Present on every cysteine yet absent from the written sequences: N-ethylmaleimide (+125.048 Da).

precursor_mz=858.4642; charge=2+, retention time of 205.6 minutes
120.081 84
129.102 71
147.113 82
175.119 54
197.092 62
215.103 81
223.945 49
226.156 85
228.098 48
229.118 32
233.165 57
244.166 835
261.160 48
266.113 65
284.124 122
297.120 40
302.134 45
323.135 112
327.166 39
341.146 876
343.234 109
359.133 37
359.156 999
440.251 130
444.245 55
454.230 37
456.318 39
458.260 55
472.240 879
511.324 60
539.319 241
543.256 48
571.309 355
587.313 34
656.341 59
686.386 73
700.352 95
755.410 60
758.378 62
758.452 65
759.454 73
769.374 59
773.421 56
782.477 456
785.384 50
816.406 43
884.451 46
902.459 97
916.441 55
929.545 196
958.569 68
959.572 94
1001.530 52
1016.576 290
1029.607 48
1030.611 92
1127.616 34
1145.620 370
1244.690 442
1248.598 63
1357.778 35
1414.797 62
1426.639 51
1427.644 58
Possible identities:
1. [Acetyl]-ATSGIVESFPTGALVPK (99%)
Molecular formula: C78H126N18O25
Calculated mass: 1714.9142 Da
Intensity explained: 79%
Bond coverage: 12 of 16
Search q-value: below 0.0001
From protein: Tripeptidyl-peptidase 2 (TppII, Q9V6K1)
Taxon: Drosophila melanogaster
Observed mass: 1714.914 Da
Fragment ions: 147.11 y1, 244.17 y2, 343.23 y3, 456.32 y4, 782.48 y8, 929.55 y9, 1016.58 y10, 1145.62 y11, 1244.69 y12, 1357.78 y13, 1414.80 y14, 215.10 b2, 302.13 b3, 359.16 b4, 472.24 b5, 571.31 b6, 700.35 b7, 129.10 y1-H2O, 226.16 y2-H2O, 1127.62 y11-H2O, 197.09 b2-H2O, 284.12 b3-H2O, 341.15 b4-H2O, 454.23 b5-H2O, 769.37 b8-H2O, 916.44 b9-H2O, 444.25 a5, 229.12 internal-VE, 327.17 internal-PTGA, 440.25 internal-PTGAL, 539.32 internal-PTGALV, 120.08 imm F

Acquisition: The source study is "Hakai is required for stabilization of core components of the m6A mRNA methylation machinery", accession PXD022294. Species: Drosophila melanogaster. Proteolysis was carried out with trypsin. Note that the data were acquired on Q Exactive Plus with HCD fragmentation.